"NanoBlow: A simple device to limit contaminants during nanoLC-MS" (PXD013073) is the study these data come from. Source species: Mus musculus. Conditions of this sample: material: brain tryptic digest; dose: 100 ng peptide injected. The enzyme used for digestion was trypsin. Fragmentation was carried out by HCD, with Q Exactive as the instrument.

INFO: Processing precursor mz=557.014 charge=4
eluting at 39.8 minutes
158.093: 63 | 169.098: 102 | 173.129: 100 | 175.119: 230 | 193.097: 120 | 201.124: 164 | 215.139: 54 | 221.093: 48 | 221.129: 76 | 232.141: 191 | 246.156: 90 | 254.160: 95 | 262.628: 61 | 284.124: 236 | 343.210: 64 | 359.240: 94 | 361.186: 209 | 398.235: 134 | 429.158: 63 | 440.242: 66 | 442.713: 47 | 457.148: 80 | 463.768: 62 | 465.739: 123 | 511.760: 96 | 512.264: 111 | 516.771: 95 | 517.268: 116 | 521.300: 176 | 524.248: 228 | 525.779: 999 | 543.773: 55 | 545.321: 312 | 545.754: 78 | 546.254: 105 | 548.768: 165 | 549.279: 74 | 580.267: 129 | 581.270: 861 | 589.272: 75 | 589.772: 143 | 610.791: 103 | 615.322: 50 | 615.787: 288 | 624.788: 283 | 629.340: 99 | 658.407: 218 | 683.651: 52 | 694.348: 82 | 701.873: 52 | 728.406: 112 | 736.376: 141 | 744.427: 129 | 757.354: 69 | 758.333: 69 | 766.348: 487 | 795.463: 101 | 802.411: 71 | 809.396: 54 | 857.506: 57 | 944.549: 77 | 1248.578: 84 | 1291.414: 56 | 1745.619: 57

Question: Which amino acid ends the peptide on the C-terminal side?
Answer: Arginine (R)

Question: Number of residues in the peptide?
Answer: It contains 19 residues.

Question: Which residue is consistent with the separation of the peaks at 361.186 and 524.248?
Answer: The gap equals 163.062 and corresponds to tyrosine (Y), which has a residue mass of 163.063.

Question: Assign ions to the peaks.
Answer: 158.093 [y1-NH3], 169.098 [int AP], 175.119 [y1], 193.097 [int GY-CO], 221.093 [int GY], 232.141 [y2], 254.160 [b2], 262.628 [y4²⁺], 284.124 [int PAD], 361.186 [y3], 440.242 [b3], 465.739 [b7²⁺], 524.248 [y4], 545.754 [b8²⁺], 546.254 [b8²⁺+i], 580.267 [b9-H2O²⁺], 581.270 [y5], 589.272 [b9²⁺], 615.787 [b10-H2O²⁺], 624.788 [b10²⁺], 694.348 [y6], 766.348 [b13²⁺], 802.411 [b6], 1248.578 [b10]

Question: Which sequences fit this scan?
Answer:
  RPWPQHQC[Carbamidomethyl]SAPADLGYEGR	99%

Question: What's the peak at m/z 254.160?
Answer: m/z 254.160 is identified as b2, representing the first 2 residues (RP), charge 1+.

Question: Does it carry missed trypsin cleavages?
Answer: There are none.

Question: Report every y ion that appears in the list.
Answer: y1, y2, y3, y4, y5 and y6.